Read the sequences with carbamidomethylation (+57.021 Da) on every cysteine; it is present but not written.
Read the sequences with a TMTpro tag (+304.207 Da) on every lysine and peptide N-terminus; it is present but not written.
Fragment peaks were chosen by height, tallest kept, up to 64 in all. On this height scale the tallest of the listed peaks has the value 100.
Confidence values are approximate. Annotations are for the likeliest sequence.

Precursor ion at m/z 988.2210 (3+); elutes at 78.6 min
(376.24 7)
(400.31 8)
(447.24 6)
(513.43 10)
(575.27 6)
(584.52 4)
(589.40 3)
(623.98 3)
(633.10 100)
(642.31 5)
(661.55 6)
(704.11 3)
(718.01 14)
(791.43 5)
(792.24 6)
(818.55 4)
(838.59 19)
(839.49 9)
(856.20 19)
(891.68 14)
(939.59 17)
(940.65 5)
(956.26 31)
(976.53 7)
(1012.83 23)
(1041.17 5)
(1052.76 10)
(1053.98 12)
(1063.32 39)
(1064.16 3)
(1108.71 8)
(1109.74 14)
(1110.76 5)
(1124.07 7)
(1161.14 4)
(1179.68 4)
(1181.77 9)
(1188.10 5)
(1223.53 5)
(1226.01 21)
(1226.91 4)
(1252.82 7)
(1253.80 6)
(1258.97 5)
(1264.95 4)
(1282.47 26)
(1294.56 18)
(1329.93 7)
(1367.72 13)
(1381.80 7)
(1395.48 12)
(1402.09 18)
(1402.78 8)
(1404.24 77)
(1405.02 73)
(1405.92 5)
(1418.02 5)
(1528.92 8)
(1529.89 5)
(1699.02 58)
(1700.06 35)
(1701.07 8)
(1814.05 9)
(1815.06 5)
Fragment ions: y3 +PQR at 400.31, y4 +I at 513.43, y5 +E at 642.31, y7 +PV at 838.59, y8 +T at 939.59, y9 +I at 1052.76, y10 +E at 1181.77, y11 +A at 1252.82, y12 +E at 1381.80, y13 +F at 1528.92, y15 +GI at 1699.02, y16 +N[Deamidated] at 1814.05, y19 2+ +AQK at 1223.53, y20 2+ +A at 1258.97, y21 2+ +A at 1294.56, b1 +A at 376.24, b2 +A at 447.24, b4 +AA at 589.40, b7 +QKN[Deamidated] at 1264.95, b7 2+ at 633.10, b8 2+ +G at 661.55, b9 2+ +I at 718.01, b11 2+ +FE at 856.20, b12 2+ +A at 891.68, b13 2+ +E at 956.26, b14 2+ +I at 1012.83, b15 2+ +T at 1063.32, b18 2+ +PVE at 1226.01, b19 2+ +I at 1282.47, b9-NH3 at 1418.02, y7 13C at 839.49, y8 13C at 940.65, y11 13C at 1253.80, y13 13C at 1529.89, y15 13C at 1700.06, y16 13C at 1815.06
Interpretation: AAAAQKN[Deamidated]GIFEAEITPVEIPQR [0.50]; else AAAAQKN[Deamidated]GLFEAEITPVEIPQR [0.50]
The sequence fits with Ile and with Leu.
Measured neutral mass: 2961.641 Da

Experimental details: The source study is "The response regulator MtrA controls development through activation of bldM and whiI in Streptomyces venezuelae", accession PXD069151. The material is from Streptomyces venezuelae. The study asks how the response regulator MtrA controls development in Streptomyces venezuelae, whose deletion mutant is bald on R2YE but sporulates on MYM agar. Wild-type and mtrA deletion strains were grown on MYM or R2YE (without glucose) agar and compared by TMT-multiplexed proteomics. Conditions of this sample: strain: NRRL B-65442; material: mycelium from agar colonies; time: 5 days; mixed channels: wild type and mtrA deletion, each on MYM agar and R2YE agar; genome: NZ_CP018074.1. Protease: trypsin. For these measurements the instrument was Orbitrap Eclipse and fragmentation was done by CID. Fragment masses are of low resolution, good to about 0.5 m/z.